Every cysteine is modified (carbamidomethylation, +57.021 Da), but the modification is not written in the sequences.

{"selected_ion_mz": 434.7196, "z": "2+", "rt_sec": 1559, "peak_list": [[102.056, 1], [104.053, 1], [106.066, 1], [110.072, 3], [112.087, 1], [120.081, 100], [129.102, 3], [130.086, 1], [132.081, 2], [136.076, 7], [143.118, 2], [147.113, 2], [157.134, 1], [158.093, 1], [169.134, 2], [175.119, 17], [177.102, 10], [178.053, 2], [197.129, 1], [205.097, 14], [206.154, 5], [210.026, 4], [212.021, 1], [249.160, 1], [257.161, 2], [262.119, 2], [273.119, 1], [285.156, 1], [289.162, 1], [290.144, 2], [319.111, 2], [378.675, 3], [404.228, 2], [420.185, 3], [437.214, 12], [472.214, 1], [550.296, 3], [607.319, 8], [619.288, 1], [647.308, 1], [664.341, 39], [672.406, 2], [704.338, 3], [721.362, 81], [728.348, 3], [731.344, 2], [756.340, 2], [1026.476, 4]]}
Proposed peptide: FGGGLFDR, probability 0.99
Modified residues: none | Elemental formula: C40H57N11O11 | Monoisotopic mass: 867.4239 Da | Bonds covered: 7 of 7
Marked peaks: 120.08 imm. F, 721.36 y7, 664.34 y6, 175.12 y1, 205.10 b2, 437.21 y3, 177.10 a2, 607.32 y5, 420.19 y3-NH3, 704.34 y7-NH3, 550.30 y4, 290.14 y2, 262.12 b3, 273.12 y2-NH3, 158.09 y1-NH3, 285.16 int. GGGL, 647.31 y6-NH3, 112.09 imm. R-NH3

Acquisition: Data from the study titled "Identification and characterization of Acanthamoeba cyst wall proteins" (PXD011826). Sample from Acanthamoeba castellanii str. Neff. The sample: strain: Neff; material: purified mature cyst walls. Protease used: trypsin.